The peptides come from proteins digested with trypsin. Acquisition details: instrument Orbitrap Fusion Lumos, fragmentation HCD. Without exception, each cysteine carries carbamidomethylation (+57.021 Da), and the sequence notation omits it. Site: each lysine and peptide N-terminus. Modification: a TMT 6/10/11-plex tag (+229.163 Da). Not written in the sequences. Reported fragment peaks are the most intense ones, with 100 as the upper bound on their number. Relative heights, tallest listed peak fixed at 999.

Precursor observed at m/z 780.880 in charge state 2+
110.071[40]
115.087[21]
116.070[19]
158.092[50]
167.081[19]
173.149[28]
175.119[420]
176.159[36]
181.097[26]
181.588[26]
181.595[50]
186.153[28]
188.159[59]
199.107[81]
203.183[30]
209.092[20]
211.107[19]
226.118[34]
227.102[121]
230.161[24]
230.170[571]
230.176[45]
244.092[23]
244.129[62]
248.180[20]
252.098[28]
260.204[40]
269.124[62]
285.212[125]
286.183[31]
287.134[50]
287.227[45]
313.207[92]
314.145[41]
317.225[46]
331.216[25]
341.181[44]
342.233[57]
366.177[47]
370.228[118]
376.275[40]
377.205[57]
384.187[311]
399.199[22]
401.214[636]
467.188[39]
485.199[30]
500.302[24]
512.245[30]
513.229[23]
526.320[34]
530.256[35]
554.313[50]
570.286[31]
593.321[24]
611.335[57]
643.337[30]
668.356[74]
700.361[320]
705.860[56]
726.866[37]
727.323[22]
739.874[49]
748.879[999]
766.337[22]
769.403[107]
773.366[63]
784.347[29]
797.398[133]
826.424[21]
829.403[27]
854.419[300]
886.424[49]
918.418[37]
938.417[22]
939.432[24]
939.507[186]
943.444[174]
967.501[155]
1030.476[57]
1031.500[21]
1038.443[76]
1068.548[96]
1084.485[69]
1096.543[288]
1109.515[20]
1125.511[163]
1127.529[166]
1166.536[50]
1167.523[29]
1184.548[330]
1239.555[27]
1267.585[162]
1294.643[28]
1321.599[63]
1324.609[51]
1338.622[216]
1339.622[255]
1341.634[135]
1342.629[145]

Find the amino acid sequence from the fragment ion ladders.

Converting the precursor at m/z 780.880 (2+) to neutral mass gives 1559.745 Da.

y ions in order from the C-terminus, measured from water plus a proton (19.018):
y1 175.119: +156.101 = R
y3 401.214: +226.095 = tentatively E + P, order unknown
y4 530.256: +129.042 = E
y5 643.337: +113.081 = L/I
y6 700.361: +57.024 = G
y7 829.403: +129.042 = E
y8 886.424: +57.021 = G
y9 943.444: +57.020 = G
y10 1030.476: +87.032 = S
y11 1127.529: +97.053 = P
y12 1184.548: +57.019 = G
Remainder from the last y ion to MH+: 376.20 = M(+15.99) with the terminal +229.16

With a proton (1.007) as the starting point, the b ladder from the N-terminus reads:
b1 377.205: +376.198 = M(+15.99) with the terminal +229.16
b? 918.418: +541.213 = residues left unassigned
b? 1031.500: +113.082 = L/I

Partial sequence: M[Oxidation]GPSGGEGLE[226.095]R. Read L as L or I.

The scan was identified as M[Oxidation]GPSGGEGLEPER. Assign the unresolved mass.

PE weighs 226.095, for the gap of 226.095.
Whole peptide: calculated 1559.745 Da, measured 1559.745.

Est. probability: 0.99
Explained peaks: y1+ +R (175.119); y3+ +PE (401.214); y4+ +E (530.256); y5+ +L (643.337); y6+ +G (700.361); y7+ +E (829.403); y8+ +G (886.424); y9+ +G (943.444); y10+ +S (1030.476); y11+ +P (1127.529); y12+ +G (1184.548); b1+ +M[Oxidation] (377.205); b8+ (918.418); b9+ +L (1031.500); y1-NH3+ (158.092); y2-NH3+ (287.134); y3-NH3+ (384.187); y4-H2O+ (512.245); y4-NH3+ (513.229); y11-H2O+ (1109.515); y12-H2O+ (1166.536); y12-NH3+ (1167.523); b2-CH4SO+ (370.228); b4-CH4SO+ (554.313); b5-CH4SO+ (611.335); b6-CH4SO+ (668.356); b7-CH4SO+ (797.398); b8-CH4SO+ (854.419); b9-CH4SO+ (967.501); b10-CH4SO+ (1096.543); prec-CH4SO++ (748.879); int GGE (244.092); int PSGGEG (485.199); intact tag (230.170)